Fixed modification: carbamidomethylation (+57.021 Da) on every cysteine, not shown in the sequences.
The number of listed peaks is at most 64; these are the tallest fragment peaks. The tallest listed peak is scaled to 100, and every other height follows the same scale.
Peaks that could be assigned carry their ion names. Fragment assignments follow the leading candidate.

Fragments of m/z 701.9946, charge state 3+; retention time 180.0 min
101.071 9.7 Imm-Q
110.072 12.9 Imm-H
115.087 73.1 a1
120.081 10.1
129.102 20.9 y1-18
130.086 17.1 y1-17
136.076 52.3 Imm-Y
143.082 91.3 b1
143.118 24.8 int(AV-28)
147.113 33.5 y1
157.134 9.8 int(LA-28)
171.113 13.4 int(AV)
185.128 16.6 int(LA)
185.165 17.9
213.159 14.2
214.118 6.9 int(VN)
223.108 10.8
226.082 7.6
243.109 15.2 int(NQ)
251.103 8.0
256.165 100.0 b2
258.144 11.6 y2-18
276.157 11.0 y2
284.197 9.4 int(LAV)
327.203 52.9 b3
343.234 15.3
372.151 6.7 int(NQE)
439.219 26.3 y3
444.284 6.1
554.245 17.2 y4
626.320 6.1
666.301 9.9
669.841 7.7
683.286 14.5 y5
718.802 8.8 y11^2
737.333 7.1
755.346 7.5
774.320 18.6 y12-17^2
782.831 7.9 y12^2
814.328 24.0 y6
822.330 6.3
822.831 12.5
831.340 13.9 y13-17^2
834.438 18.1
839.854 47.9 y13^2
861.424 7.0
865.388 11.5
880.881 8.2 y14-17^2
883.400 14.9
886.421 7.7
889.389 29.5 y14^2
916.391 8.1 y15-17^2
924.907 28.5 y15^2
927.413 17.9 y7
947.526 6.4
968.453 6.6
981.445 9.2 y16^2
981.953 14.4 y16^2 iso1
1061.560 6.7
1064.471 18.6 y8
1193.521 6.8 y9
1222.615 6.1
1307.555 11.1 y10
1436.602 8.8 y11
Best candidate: (carb)-VLAVNQENEHLMEDYEK (confident)
Calculated monoisotopic mass: 2102.9579 Da | Precursor error: +1.9 ppm | Source protein: Alpha-actinin-4 (ACTN4, O43707) | Neutral mass: 2102.962 Da | Order not shown by the fragments: none

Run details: The sample originates from Homo sapiens. Experimental condition: material: cell line; strain: KURAMOCHI. Proteolysis: trypsin. Ions fragmented via HCD.